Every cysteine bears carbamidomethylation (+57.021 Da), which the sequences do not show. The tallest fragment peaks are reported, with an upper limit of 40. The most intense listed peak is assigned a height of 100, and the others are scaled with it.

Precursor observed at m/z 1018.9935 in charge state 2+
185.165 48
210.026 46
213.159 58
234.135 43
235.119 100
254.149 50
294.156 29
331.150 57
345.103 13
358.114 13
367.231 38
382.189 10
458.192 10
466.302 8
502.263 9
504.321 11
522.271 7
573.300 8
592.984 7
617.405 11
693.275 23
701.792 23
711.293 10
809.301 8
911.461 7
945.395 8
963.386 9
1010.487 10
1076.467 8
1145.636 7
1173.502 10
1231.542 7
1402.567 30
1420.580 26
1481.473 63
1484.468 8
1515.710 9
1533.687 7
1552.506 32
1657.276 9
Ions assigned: 504.321 is y4; 617.405 is y5 +I; 235.119 is b2 +HP; 963.386 is b8; 1076.467 is b9 +I; 1420.580 is b12 +DND; 1533.687 is b13 +I; 331.150 is b3-H2O; 945.395 is b8-H2O; 1173.502 is b10-H2O; 1402.567 is b12-H2O; 701.792 is b12-H2O^2+; 1010.487 is parent-NH3^2+; 345.103 is int. DND
Peptide: HPNYSSYNIDNDIMLIK - fairly confident, 90%
Formula: C90H137N23O29S | Precursor error: +2.5 ppm | Backbone bonds with an ion: 5 of 16 | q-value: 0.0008

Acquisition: Source organism: Salmo salar. Sample details: material: blood plasma. Proteolysis: trypsin. Instrument used: Q Exactive.